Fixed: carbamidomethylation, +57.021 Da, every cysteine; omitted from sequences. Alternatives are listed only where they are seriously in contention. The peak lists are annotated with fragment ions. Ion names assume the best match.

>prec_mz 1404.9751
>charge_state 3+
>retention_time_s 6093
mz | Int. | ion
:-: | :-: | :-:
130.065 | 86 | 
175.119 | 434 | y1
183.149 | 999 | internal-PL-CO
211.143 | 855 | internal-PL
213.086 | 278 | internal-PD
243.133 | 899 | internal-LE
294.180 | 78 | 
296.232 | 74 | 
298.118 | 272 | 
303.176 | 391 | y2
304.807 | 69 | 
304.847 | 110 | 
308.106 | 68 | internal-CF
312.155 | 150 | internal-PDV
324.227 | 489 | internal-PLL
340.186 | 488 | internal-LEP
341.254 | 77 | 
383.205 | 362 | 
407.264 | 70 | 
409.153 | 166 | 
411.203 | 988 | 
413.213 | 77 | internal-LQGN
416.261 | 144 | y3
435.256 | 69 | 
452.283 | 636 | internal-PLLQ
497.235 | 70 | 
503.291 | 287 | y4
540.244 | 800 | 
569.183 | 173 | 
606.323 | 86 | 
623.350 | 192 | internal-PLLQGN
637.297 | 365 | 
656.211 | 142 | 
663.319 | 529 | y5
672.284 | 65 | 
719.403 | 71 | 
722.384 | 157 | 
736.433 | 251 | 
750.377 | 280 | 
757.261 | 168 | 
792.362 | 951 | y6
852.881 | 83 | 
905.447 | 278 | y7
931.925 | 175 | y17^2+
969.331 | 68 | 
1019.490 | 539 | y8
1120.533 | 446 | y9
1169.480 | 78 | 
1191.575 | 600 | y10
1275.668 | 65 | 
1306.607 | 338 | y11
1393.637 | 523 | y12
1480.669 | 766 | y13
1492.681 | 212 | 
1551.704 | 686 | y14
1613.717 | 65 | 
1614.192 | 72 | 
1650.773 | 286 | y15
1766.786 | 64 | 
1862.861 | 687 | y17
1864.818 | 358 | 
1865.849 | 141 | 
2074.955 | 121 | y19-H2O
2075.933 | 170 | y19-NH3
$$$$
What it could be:
1) [+42.0106]-QWLEPLLQGNITSCFCMTEPDVASSDATNIECSIQR	probable
PTMs: acetylation on the N-terminus
Elemental formula: C177H278N48O63S4
Theoretical neutral mass: 4211.8908 Da
Mass error: +3.0 ppm
Matched intensity: 68%
From protein: Acyl-CoA dehydrogenase family member 11 (ACAD11, Q709F0)
Protein positions: 490-525
Neutral mass: 4211.903 Da

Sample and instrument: The sample was prepared from Homo sapiens. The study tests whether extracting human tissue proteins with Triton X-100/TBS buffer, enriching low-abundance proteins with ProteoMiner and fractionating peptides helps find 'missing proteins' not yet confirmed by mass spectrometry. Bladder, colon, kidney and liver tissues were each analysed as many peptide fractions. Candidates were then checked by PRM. Proteins were subjected to digestion with trypsin. MS2 fragmentation method: HCD.